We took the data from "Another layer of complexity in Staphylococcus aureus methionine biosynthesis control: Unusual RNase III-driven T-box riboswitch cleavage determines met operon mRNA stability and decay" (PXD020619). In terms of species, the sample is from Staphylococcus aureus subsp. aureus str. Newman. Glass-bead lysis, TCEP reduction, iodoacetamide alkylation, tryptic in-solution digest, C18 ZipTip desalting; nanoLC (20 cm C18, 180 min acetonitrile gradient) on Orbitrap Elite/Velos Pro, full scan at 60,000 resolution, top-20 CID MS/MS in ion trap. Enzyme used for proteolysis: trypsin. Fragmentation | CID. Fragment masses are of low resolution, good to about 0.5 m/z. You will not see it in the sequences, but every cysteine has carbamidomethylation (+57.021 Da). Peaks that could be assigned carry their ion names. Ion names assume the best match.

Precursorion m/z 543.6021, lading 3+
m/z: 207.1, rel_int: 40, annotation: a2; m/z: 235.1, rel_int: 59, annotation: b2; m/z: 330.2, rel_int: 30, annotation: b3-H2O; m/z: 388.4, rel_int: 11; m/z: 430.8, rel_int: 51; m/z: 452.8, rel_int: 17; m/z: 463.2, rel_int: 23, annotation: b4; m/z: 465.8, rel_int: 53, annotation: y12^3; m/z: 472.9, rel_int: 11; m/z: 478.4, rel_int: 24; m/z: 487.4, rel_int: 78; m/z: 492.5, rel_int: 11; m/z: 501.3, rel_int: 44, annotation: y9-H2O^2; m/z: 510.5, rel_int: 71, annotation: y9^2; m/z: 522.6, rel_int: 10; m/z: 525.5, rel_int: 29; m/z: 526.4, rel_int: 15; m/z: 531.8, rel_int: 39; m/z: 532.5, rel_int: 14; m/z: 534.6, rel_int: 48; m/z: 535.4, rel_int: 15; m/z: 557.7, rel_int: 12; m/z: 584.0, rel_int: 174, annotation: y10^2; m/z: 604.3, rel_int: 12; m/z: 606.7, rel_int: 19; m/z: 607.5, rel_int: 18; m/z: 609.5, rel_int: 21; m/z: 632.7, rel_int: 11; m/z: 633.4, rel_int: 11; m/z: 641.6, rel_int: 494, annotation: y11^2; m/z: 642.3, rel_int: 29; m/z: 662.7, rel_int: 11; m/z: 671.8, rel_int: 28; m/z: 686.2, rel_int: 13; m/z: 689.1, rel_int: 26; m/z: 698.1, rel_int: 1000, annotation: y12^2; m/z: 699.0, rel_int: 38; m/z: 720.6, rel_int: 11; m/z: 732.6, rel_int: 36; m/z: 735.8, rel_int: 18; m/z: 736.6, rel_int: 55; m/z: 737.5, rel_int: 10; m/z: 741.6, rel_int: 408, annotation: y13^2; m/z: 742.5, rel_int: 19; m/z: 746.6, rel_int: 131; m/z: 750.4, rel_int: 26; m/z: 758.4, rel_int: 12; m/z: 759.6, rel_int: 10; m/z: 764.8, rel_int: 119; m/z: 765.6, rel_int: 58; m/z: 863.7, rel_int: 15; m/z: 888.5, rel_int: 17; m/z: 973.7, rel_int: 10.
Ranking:
1) FSIDFDESQSIGKR 99%
Modified residues: none; Chemical formula: C71H109N19O25; Theoretical neutral mass: 1627.7842 Da; Precursor error: +0.2 ppm; Explained intensity: 67%; Bonds covered: 5 of 13; Source protein: Glycine--tRNA ligase (glyQS, A6QHA8); Location: 397-410; Species: Staphylococcus aureus; Residues the ladder does not order: D6-R14